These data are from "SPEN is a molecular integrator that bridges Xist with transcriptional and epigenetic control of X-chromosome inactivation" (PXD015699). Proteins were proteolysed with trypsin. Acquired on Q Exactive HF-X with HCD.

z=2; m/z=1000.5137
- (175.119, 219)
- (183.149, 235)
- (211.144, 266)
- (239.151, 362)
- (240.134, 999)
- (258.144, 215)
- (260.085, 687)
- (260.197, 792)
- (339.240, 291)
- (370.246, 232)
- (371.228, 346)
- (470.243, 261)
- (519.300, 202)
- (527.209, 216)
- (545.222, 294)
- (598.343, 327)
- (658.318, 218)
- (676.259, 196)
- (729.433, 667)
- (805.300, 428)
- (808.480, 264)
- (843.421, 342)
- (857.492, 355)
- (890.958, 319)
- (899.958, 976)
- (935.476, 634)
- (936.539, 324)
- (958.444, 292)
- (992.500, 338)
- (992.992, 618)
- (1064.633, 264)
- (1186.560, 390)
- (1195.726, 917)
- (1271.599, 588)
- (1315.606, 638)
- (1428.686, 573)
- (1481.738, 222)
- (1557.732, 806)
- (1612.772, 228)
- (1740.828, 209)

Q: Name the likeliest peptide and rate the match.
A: SGDLGDMEPLKGAPLMQKI - 0.99

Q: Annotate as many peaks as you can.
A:
1195.726,y11
260.197,y2
260.085,b3
729.433,y6
1271.599,b13
805.300,b8
857.492,y8
371.228,y3-NH3
545.222,b6
339.240,internal PLK
470.243,internal PLMQ
370.246,y3-H2O
1612.772,b16
1481.738,b15
527.209,b6-H2O
1740.828,b17
519.300,y4
676.259,b7

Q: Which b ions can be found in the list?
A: b3, b6, b7, b8, b13, b15, b16 and b17.

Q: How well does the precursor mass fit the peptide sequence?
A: From the calculated m/z, 1000.5132, an error of +0.5 ppm follows.